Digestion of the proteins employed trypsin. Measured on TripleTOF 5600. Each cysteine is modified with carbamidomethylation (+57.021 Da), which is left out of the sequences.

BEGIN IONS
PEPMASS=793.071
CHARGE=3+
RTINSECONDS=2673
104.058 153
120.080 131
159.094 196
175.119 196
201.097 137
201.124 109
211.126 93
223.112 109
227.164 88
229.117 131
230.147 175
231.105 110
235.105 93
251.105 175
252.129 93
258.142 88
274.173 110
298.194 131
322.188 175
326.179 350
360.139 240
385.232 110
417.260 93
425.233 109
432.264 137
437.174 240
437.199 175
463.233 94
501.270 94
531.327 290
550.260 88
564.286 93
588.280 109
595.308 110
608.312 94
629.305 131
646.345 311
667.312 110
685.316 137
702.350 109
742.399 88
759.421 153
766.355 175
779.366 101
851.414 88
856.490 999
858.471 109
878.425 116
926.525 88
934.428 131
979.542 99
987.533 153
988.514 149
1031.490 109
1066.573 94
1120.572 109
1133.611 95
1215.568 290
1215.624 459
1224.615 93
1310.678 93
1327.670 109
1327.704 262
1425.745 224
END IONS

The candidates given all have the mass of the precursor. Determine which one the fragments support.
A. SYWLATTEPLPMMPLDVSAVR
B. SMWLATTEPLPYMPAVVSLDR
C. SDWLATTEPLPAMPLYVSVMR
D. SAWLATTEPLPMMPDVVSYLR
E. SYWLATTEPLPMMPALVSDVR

Pick A, SYWLATTEPLPMMPLDVSAVR. b and y ions with a match: 13 for A, 4 for B, 1 for C, 1 for D and 10 for E.

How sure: very strong, 99%
Peak identities:
m/z 175.119: y(1)
m/z 432.264: y(4)
m/z 531.327: y(5)
m/z 646.345: y(6)
m/z 759.421: y(7)
m/z 856.490: y(8)
m/z 987.533: y(9)
m/z 1215.624: y(11)
m/z 608.312: y(11)^2+
m/z 1425.745: y(13)
m/z 251.105: b(2)
m/z 437.174: b(3)
m/z 550.260: b(4)
m/z 742.399: y(7)-NH3
m/z 1310.678: y(12)-H2O
m/z 934.428: b(8)-H2O
m/z 1031.490: b(9)-H2O
m/z 223.112: a(2)
m/z 201.124: internal LD-CO
m/z 229.117: internal LD
m/z 360.139: internal PMM
m/z 463.233: internal YWL
m/z 159.094: imm(W)